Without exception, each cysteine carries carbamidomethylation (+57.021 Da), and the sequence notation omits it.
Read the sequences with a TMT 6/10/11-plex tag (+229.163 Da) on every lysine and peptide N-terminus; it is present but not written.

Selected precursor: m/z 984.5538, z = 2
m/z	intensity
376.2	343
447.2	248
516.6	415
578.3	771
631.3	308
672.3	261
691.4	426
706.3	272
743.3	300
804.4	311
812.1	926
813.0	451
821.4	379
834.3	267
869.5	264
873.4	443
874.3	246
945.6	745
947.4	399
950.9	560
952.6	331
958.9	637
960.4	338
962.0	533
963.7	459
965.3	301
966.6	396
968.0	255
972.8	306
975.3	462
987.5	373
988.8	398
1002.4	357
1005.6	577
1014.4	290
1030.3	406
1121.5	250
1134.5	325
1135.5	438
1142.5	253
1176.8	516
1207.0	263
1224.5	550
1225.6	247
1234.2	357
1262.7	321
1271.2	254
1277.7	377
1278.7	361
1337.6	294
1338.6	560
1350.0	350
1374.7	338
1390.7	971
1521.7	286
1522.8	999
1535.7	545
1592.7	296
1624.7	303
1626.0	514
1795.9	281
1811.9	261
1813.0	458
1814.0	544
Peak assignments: 376.2 y1 | 447.2 y2 | 578.3 y3 | 691.4 y4 | 804.4 y5 | 1005.6 y7 | 1134.5 y8 | 1262.7 y9 | 1522.8 y11 | 706.3 b4 | 834.3 b5 | 1277.7 b9 | 1390.7 b10 | 1521.7 b11 | 1592.7 b12 | 975.3 precursor-H2O 2+ | 1278.7 b9 iso1
Suggested sequence: SEFLQESNLIMAK 0.90
Modifications: only the fixed ones; Chemical formula: C82[13C]8H148N18[15N]2O26S; Monoisotopic mass: 1967.0803 Da; Mass error: +6.5 ppm; Explained intensity: 29%; Backbone bonds with an ion: 9 of 12; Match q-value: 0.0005; Protein: Tetratricopeptide repeat protein 7B (TTC7B, Q86TV6); Residues: 93-105; Protein's organism: Homo sapiens; Observed mass: 1967.093 Da; Order taken from the database: S1-E2, F3-L4, S7-N8

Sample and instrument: The sample under study is from Homo sapiens. Peptides were produced with trypsin as the protease. Spectra from Orbitrap Fusion, fragmentation method CID. Low-resolution MS/MS; allow 0.5 m/z on fragment masses.